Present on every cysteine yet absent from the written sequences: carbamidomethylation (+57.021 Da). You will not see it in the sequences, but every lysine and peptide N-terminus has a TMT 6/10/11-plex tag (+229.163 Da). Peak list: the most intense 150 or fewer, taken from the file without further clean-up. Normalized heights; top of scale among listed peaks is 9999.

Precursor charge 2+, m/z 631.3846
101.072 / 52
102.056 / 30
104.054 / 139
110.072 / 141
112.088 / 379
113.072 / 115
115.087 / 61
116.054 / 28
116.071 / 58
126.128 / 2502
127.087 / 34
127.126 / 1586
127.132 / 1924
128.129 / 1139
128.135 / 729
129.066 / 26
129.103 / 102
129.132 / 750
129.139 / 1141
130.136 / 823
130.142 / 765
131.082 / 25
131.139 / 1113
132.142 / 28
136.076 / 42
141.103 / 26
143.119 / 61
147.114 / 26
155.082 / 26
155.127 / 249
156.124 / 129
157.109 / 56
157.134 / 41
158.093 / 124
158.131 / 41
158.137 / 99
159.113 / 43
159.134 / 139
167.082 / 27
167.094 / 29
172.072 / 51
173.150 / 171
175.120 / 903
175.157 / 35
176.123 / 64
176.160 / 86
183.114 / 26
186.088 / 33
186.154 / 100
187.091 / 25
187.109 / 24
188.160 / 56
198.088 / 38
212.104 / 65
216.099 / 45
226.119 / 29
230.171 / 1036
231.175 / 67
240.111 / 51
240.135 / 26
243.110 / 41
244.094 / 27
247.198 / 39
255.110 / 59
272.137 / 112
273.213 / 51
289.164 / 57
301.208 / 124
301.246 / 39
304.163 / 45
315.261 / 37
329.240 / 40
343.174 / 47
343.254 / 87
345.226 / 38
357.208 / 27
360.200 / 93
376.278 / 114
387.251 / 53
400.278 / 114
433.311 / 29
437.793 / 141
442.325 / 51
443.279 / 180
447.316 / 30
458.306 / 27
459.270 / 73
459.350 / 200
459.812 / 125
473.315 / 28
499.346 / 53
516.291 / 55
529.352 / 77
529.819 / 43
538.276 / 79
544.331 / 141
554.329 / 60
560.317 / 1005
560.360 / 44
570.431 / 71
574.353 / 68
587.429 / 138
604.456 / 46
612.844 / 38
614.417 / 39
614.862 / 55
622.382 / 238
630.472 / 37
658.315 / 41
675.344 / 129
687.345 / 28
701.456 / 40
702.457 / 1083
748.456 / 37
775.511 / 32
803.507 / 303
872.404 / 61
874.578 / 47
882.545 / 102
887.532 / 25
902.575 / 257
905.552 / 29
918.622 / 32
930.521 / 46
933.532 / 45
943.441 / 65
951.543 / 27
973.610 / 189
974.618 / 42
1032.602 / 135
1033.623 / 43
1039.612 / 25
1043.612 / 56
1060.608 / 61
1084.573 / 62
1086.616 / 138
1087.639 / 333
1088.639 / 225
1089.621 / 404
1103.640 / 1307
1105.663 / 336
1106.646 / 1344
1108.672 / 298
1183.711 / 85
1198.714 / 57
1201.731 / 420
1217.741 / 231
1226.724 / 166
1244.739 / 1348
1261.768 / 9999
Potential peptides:
- KDTVANR: firm, 99%
Calculated monoisotopic mass: 1260.7556 Da; Bond coverage: 6 of 6; Protein: Large ribosomal subunit protein bL17 (rplQ, Q0K646); Precursor neutral mass: 1260.755 Da; Residues whose order the peaks leave open: none
Fragment ions: 175.120 (y1 +R) | 289.164 (y2 +N) | 360.200 (y3 +A) | 459.270 (y4 +V) | 560.317 (y5 +T) | 675.344 (y6 +D) | 587.429 (b1 +K) | 702.457 (b2 +D) | 803.507 (b3 +T) | 902.575 (b4 +V) | 973.610 (b5 +A) | 544.331 (b6^2+ +N) | 157.109 (y1-H2O) | 158.093 (y1-NH3) | 272.137 (y2-NH3) | 343.174 (y3-NH3) | 658.315 (y6-NH3) | 443.279 (b4-NH3^2+) | 775.511 (a3) | 874.578 (a4) | 622.382 (precursor-H2O^2+) | 1261.768 (precursor) | 112.088 (immonium R-NH3) | 230.171 (intact tag) | 126.128 (tag reporter) | 127.126 (tag reporter) | 127.132 (tag reporter) | 128.129 (tag reporter) | 128.135 (tag reporter) | 129.132 (tag reporter) | 129.139 (tag reporter) | 130.136 (tag reporter) | 130.142 (tag reporter) | 131.139 (tag reporter) | 132.142 (tag reporter isotope) | 176.123 (y1 isotope) | 231.175 (intact tag isotope) | 974.618 (b5 isotope)

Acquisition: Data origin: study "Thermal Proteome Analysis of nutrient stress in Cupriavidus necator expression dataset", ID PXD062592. The sample originates from Cupriavidus necator H16. Sample conditions: strain: H16; material: cells. Protein cleavage by trypsin. Measured on Q Exactive. Fragments with a clear isotope pattern were recalculated as singly charged ions.